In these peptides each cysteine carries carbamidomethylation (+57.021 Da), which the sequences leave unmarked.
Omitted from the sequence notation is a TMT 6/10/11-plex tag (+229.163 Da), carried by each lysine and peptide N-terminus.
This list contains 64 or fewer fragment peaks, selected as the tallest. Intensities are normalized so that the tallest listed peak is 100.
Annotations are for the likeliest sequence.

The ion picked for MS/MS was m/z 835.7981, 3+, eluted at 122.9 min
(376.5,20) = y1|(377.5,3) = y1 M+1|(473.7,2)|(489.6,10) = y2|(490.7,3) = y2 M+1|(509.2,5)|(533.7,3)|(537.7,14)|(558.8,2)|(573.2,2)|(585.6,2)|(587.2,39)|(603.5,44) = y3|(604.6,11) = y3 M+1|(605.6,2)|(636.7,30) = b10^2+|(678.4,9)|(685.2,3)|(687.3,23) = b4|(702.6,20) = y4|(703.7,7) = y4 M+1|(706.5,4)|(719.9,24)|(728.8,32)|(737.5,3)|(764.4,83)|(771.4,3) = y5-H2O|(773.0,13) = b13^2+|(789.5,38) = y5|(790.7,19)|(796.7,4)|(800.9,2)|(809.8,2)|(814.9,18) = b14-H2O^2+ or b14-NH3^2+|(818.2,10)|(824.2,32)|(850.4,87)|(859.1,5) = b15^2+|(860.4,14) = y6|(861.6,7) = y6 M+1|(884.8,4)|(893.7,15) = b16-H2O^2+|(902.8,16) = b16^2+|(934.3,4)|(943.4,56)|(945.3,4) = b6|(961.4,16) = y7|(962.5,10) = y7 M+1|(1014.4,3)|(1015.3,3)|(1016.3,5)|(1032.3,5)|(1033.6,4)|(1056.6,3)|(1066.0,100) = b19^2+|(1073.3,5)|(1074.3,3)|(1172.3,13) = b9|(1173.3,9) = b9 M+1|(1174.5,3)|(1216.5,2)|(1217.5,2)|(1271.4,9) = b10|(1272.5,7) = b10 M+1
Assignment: QVETEEAGVVTTATASVNLK (near certain)
Modified residues: only the fixed ones
Monoisotopic mass: 2504.3739 Da
Mass error: -0.6 ppm
Cleavages seen: 11 of 19
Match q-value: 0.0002
From protein: PC4 and SFRS1-interacting protein (PSIP1, O75475)
Neutral mass: 2504.372 Da
Order taken from the database: Q1-T4, A7-V9, T11-A13

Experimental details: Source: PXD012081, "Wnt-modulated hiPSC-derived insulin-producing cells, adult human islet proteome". Organism of origin: Homo sapiens. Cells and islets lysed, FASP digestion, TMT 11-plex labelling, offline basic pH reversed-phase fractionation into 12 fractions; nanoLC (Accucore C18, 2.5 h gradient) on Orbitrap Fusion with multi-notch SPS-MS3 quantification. The sample: run type: fraction series; material: hiPSC-derived pancreatic endocrine cells and adult pancreatic islets (mixed in TMT pool); extract: basic pH reversed-phase peptide fraction. Digestion protease: trypsin. The measurements used Orbitrap Fusion as the mass spectrometer and CID for fragmentation. MS2 resolution: low (0.5 m/z tolerance).